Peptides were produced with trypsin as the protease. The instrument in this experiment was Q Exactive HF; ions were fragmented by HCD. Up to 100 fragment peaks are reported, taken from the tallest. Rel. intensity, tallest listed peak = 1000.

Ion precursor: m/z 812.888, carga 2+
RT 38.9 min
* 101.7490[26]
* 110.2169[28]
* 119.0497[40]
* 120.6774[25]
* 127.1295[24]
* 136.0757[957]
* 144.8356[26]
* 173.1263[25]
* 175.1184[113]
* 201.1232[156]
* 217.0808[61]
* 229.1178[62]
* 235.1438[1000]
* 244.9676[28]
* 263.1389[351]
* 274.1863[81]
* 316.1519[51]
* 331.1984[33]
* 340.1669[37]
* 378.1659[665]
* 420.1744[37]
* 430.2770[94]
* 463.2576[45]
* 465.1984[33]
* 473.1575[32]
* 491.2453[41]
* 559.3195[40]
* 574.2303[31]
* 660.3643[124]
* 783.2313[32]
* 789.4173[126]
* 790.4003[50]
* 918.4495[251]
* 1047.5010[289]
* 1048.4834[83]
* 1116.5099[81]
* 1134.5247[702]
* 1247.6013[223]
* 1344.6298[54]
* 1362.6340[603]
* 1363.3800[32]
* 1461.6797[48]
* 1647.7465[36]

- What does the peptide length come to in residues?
  Residues: 14.

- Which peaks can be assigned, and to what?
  {"136.0757": "imm. Y", "173.1263": "internal-LS-CO", "175.1184": "y1", "201.1232": "internal-LS", "217.0808": "internal-SE", "229.1178": "internal-DL", "235.1438": "a2", "263.1389": "b2", "274.1863": "y2", "316.1519": "internal-DLS", "378.1659": "b3", "430.2770": "y4", "491.2453": "b4", "559.3195": "y5", "660.3643": "y6", "789.4173": "y7", "918.4495": "y8", "1047.5010": "y9", "1116.5099": "y10-H2O", "1134.5247": "y10", "1247.6013": "y11", "1344.6298": "y12-H2O", "1362.6340": "y12", "1461.6797": "y13"}

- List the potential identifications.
  YVDLSEEETEGVVR 0.99

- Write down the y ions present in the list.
  y1, y2, y4, y5, y6, y7, y8, y9, y10, y11, y12 and y13.

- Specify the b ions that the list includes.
  b2, b3 and b4.

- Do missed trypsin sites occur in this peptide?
  There are none.